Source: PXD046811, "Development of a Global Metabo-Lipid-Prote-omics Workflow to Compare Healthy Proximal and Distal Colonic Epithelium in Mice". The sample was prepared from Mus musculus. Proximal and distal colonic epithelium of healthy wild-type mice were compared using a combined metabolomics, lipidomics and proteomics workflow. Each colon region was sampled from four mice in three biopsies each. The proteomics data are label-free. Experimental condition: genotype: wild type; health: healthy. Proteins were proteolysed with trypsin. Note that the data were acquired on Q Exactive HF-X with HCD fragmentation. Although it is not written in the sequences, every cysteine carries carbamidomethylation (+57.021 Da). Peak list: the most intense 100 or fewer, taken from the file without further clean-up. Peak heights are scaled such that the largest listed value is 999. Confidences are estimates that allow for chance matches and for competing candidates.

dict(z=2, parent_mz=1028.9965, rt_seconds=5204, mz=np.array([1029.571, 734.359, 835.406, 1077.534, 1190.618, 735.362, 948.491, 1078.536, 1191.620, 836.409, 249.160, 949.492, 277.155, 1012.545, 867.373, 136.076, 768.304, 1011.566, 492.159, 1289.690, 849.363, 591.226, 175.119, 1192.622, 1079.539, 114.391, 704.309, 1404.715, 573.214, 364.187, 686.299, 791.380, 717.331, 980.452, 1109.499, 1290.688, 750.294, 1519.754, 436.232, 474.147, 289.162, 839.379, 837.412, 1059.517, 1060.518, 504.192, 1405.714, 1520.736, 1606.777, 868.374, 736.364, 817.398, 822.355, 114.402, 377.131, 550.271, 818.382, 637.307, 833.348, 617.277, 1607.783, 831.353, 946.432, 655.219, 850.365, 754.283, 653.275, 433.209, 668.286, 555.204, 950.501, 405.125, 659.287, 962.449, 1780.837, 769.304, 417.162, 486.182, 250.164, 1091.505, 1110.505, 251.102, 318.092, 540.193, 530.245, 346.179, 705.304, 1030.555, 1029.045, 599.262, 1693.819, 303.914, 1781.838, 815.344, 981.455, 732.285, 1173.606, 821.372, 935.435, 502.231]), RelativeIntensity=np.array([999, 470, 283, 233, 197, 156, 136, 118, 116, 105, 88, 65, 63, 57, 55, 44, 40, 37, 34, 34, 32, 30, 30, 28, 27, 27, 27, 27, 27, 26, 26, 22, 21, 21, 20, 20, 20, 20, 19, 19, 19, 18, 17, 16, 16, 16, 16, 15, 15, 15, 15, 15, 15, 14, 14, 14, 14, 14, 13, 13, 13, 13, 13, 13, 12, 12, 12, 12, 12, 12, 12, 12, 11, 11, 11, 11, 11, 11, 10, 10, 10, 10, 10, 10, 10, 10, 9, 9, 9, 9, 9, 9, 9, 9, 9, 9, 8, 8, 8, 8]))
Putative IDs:
1. LYSSSDDVIELTPSNFNR, very high, 99%
Explained intensity: 64%
Annotation: 734.36 [y6] | 835.41 [y7] | 1077.53 [y9] | 1190.62 [y10] | 735.36 [y6 isotope] | 948.49 [y8] | 1078.54 [y9 isotope] | 1191.62 [y10 isotope] | 836.41 [y7 isotope] | 249.16 [a2] | 949.49 [y8 isotope] | 277.16 [b2] | 867.37 [b8] | 136.08 [imm. Y] | 768.30 [b7] | 1289.69 [y11] | 849.36 [b8-H2O] | 175.12 [y1] | 1192.62 [y10 2nd isotope] | 1079.54 [y9 2nd isotope] | 1404.72 [y12] | 364.19 [b3] | 717.33 [y6-NH3] | 980.45 [b9] | 1109.50 [b10] | 1290.69 [y11 isotope] | 750.29 [b7-H2O] | 1519.75 [y13] | 436.23 [y3] | 289.16 [y2] | 839.38 [a8] | 837.41 [y7 2nd isotope] | 1059.52 [y9-H2O] | 1060.52 [y9-H2O isotope] | 1405.71 [y12 isotope] | 1606.78 [y14] | 868.37 [b8 isotope] | 736.36 [y6 2nd isotope] | 817.40 [y7-H2O] | 377.13 [int(SSSD)] | 550.27 [y4] | 818.38 [y7-NH3] | 637.31 [y5] | 1607.78 [y14 isotope] | 850.37 [b8-H2O isotope] | 653.28 [b6] | 433.21 [b4-H2O] | 950.50 [y8 2nd isotope] | 405.13 [int(SSDD)] | 962.45 [b9-H2O] | 1780.84 [y16] | 769.30 [b7 isotope] | 417.16 [int(SDDV)] | 250.16 [a2 isotope] | 1110.51 [b10 isotope] | 251.10 [int(YS)] | 318.09 [int(SDD)] | 346.18 [b3-H2O] | 1693.82 [y15] | 1781.84 [y16 isotope] | 981.46 [b9 isotope]